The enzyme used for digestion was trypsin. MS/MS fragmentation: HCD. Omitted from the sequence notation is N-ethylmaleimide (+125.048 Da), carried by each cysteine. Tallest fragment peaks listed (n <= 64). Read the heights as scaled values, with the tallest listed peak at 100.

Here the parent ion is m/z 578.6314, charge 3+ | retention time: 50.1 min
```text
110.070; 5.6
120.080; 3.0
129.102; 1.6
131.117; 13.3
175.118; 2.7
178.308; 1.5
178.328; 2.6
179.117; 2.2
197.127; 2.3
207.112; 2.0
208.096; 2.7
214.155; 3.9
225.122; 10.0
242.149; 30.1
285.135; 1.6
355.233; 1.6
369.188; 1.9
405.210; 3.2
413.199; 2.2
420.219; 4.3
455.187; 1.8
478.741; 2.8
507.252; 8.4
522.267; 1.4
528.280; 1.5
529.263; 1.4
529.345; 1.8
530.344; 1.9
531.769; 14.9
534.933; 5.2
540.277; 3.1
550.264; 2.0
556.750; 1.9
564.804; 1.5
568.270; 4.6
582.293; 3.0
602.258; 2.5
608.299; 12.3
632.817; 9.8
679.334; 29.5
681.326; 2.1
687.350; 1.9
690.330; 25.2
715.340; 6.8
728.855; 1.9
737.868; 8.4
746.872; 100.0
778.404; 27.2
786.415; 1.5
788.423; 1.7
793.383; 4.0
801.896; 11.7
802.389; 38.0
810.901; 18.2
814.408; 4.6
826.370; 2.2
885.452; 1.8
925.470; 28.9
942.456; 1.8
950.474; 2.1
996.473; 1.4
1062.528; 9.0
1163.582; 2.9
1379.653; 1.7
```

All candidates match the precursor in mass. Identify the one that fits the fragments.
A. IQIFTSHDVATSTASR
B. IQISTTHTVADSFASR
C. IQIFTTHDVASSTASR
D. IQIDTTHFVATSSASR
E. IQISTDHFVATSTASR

(D)
For the b and y ions, the match counts are 8 for A, 7 for B, 12 for C, 21 for D and 8 for E.

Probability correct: 99%
Interpreted peaks: y14++ (746.872), y15-NH3++ (802.389), b2 (242.149), y7 (679.334), y9 (925.470), y8 (778.404), y13++ (690.330), y15++ (810.901), y10++ (531.769), y6 (608.299), y15-H2O++ (801.896), b2-NH3 (225.122), y12++ (632.817), y10 (1062.528), y5 (507.252), y14-H2O++ (737.868), imm. H (110.070), y4 (420.219), a2 (214.155), b7++ (405.210), imm. F (120.080), y11++ (582.293), y11 (1163.582), b8++ (478.741), y1 (175.118), y13-H2O++ (681.326), internal DTTH (455.187), y13 (1379.653), b3 (355.233), internal HF (285.135), b9++ (528.280)